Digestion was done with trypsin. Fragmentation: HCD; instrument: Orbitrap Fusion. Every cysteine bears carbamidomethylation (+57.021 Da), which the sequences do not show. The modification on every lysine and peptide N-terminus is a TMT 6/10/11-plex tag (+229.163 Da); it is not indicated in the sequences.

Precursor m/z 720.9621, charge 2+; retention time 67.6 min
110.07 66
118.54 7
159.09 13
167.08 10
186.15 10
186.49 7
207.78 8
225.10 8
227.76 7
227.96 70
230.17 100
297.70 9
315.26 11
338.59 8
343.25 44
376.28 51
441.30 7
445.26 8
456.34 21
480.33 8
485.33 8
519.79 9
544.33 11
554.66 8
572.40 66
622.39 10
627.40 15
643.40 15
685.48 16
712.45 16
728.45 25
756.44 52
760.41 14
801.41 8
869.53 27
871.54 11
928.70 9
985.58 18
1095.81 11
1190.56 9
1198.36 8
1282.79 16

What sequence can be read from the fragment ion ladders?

The precursor ion (m/z 720.9621, charge 2+) has a neutral mass of 1439.910 Da.

Reading from the C-terminal end, the y series starts at water plus a proton (19.018):
y1 376.28: +357.26 = K(+229.16)
y3 572.40: +196.12 = maybe P + V; order not shown
y4 685.48: +113.08 = L/I
y ion 871.54: +186.06 = maybe W, or A + D, or E + G; order not shown
y ion 985.58: +114.04 = N
Spacing between the final y ion and MH+: 455.34 = perhaps L/I + L/I, after taking off the terminal +229.16

b series, N-terminal end first, starting from the mass of a proton (1.007):
b1 343.25: +342.24 = L/I with the terminal +229.16
b2 456.34: +113.09 = L/I
b4 627.40: +171.06 = maybe G + N; order not shown
b5 756.44: +129.04 = E
b6 869.53: +113.09 = L/I
What is left from the last b ion to MH+ less water: 553.38 = a gap that this step does not resolve

Across the two ladders, b 627.40 to the complement of y 871.54: 57.02 = G

These steps get as far as LLNGEL<gap 196.12>K, leaving the gaps open. I and L are not distinguished.

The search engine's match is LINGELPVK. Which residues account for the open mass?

196.12: PV, 196.121 by calculation
Calculated mass 1439.912 Da; observed 1439.910 Da.

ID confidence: 0.99
Peak assignments:
376.28	y1
572.40	y3
685.48	y4
871.54	y6
985.58	y7
343.25	b1
456.34	b2
627.40	b4
756.44	b5
869.53	b6
315.26	a1
728.45	a5
712.45	precursor-NH3 2+
230.17	whole tag